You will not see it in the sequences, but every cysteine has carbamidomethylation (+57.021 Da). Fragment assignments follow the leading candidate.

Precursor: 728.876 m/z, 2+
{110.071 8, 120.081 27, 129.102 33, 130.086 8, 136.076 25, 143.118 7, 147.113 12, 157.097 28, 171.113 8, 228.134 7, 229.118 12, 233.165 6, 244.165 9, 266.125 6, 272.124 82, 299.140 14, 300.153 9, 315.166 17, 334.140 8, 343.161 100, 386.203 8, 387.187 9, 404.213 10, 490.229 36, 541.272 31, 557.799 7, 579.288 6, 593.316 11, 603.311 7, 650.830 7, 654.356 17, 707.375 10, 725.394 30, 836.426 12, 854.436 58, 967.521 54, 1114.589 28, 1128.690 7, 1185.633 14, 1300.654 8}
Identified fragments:
  147.11 y1 +K
  404.21 y3 +QE
  541.27 y4 +H
  654.36 y5 +L
  725.39 y6 +A
  854.44 y7 +E
  967.52 y8 +I
  1114.59 y9 +F
  557.80 y9²⁺
  1185.63 y10 +A
  593.32 y10²⁺
  1300.65 y11 +D
  650.83 y11²⁺
  157.10 b1 +(carb)-L
  272.12 b2 +D
  343.16 b3 +A
  490.23 b4 +F
  603.31 b5 +I
  130.09 y1-NH3
  386.20 y3-H2O
  387.19 y3-NH3
  836.43 y7-H2O
  129.10 a1
  315.17 a3
  266.13 internal HQ
  334.14 internal DAF
  110.07 imm. H
  120.08 imm. F
Proposed peptide: (carb)-LDAFIEALHQEK
Confidence: 0.99
Mods: carbamylation on the N-terminus; Formula: C65H101N17O21; Protein: Dynamin-like GTPase OPA1, mitochondrial (OPA1, O60313); Species: Homo sapiens

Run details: The sample was obtained from Homo sapiens. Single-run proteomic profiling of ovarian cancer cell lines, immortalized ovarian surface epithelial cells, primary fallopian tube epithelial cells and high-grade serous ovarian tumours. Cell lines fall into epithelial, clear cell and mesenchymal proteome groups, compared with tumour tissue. Sample conditions: material: cell line; strain: SNU119. Digest: trypsin. Fragmentation was done with HCD.